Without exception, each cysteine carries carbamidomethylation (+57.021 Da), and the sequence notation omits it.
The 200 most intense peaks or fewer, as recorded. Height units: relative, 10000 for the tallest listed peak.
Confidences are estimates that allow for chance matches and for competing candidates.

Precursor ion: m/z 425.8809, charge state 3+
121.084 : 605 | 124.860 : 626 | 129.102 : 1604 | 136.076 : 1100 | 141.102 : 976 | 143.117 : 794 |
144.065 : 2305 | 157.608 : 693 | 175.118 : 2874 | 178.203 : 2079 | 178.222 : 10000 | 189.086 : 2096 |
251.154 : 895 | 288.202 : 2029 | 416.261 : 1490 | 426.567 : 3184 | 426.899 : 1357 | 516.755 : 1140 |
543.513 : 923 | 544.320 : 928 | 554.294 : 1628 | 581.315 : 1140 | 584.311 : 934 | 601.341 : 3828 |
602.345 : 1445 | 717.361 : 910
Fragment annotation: 175.12 is y_1 +R | 288.20 is y_2 +L | 416.26 is y_3 +Q | 544.32 is y_4 +Q | 601.34 is y_5 +G | 584.31 is y_5-NH3 | 189.09 is a_2 | 602.35 is y_5 M+1
Potential peptides: {"DTTDK(gg)GQQLR": "very high, 99%"}
Mods: a diglycine remnant of ubiquitin on K5
Calculated monoisotopic mass: 1274.6215 Da
Mass error: -0.5 ppm
Matched intensity: 33%
Bonds covered: 5 of 9
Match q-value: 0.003
Source protein: Translation initiation factor eIF2B subunit epsilon (EIF2B5, Q13144)
Measured neutral mass: 1274.621 Da
Residues whose order the peaks leave open: D1-K5

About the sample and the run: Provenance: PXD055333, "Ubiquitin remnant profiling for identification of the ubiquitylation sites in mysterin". organism=Homo sapiens. Sample conditions: strain: HEK293T; material: cells; genotype: mysterin ATPase mutant (K2426A/K2775A) overexpression; extract: K-ε-GG ubiquitin remnant peptide enrichment. Protease for the digest: trypsin. Fragmentation: HCD; instrument: Orbitrap Fusion Lumos.